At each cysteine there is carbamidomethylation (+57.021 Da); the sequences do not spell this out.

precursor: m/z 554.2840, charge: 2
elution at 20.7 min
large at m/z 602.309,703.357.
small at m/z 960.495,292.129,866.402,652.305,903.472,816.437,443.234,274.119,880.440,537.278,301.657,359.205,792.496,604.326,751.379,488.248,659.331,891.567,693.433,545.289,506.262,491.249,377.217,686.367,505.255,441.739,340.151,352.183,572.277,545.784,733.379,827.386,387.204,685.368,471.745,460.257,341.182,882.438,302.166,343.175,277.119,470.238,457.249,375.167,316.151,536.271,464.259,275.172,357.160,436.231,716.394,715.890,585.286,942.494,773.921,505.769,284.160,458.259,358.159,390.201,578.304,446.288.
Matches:
* FGSLTPQMAR [0.99]
Modifications: none
Calculated monoisotopic mass: 1106.5543 Da
Matched intensity: 57%
Backbone bonds with an ion: 6 of 9
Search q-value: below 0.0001
From protein: Type II/IV secretion system ATPase, TadA family (MXAN_0759, Q1DE98)
Species: Myxococcus xanthus
Precursor neutral mass: 1106.553 Da
Peak labels: 274.119 -> b3-H2O; 292.129 -> b3; 301.657 -> y5(2+); 343.175 -> y6-H2O(2+); 352.183 -> y6(2+); 357.160 -> int(PQM); 387.204 -> b4-H2O; 443.234 -> y8-H2O(2+); 471.745 -> y9-H2O(2+); 488.248 -> b5-H2O; 505.255 -> y4; 506.262 -> b5; 585.286 -> y5-NH3; 602.309 -> y5; 703.357 -> y6; 816.437 -> y7; 903.472 -> y8; 960.495 -> y9

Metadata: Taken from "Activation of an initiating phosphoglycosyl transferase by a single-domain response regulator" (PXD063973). Taxonomy: Myxococcus xanthus DK 1622. Experimental condition: strain: DK1622 background; material: cells. Proteolysis: trypsin. Measured on Orbitrap Exploris 480 (HCD).